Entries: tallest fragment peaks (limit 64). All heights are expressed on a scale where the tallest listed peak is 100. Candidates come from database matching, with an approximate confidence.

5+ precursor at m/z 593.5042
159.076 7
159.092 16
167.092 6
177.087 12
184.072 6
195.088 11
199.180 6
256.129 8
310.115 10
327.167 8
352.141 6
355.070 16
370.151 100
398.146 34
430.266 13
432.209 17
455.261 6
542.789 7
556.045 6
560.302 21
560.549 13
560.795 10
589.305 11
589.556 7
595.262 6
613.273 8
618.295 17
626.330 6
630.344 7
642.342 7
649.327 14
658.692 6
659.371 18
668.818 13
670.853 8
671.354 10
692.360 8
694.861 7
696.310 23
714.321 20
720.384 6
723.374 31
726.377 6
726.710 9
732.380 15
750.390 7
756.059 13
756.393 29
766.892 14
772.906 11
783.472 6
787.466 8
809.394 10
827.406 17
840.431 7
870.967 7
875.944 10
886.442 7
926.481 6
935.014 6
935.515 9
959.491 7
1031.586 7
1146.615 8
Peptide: FEGHTKDVLSVAFSADNRQIVSGSRDK - toss-up, 60%
Peaks accounted for: 630.344: y11^2, 649.327: y6, 723.374: y13^2, 766.892: y14^2, 840.431: y15^2, 875.944: y16^2

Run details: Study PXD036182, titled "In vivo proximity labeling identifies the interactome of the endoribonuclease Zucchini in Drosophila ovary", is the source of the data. Organism(s): Drosophila melanogaster. The sample: material: ovary; genotype: transgenic Zucchini-TurboID; treatment: bait: Zucchini-TurboID; extract: streptavidin-enriched biotinylated peptides. Proteins were proteolysed with trypsin. Instrument: Orbitrap Eclipse; fragmentation: HCD.